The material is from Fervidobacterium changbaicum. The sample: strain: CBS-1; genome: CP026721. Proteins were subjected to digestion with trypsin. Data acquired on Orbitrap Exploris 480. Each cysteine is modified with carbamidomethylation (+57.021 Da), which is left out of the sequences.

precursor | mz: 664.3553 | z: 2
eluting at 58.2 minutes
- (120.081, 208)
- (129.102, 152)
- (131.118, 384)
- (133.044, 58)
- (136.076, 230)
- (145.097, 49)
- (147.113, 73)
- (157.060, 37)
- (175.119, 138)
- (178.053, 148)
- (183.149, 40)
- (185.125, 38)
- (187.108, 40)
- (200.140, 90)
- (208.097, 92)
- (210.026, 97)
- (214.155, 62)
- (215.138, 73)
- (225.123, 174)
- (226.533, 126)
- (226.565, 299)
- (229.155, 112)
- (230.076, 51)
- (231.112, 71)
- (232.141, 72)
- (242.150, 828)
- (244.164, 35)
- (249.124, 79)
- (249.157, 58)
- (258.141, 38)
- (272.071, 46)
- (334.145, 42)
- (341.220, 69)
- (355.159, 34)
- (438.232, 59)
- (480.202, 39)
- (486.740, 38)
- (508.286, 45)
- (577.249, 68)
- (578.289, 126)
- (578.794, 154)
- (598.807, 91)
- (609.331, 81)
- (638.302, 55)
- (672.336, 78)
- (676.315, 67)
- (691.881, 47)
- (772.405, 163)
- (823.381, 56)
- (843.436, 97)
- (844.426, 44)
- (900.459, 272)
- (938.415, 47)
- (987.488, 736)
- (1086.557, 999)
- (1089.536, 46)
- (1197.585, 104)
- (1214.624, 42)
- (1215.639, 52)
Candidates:
- IQVSGAYTYIGR (99%)
Mods: none
Formula: C60H94N16O18
Explained intensity: 55%
Bond coverage: 10 of 11
Species: Fervidobacterium changbaicum
Measured neutral mass: 1326.696 Da
Order not shown by the fragments: Y9-I10
Fragment annotation: 175.12: y1 | 232.14: y2 | 508.29: y4 | 609.33: y5 | 772.41: y6 | 843.44: y7 | 900.46: y8 | 987.49: y9 | 1086.56: y10 | 1214.62: y11 | 242.15: b2 | 341.22: b3 | 1197.59: y11-NH3 | 598.81: y11-H2O++ | 225.12: b2-NH3 | 214.16: a2 | 187.11: int VS | 136.08: immonium Y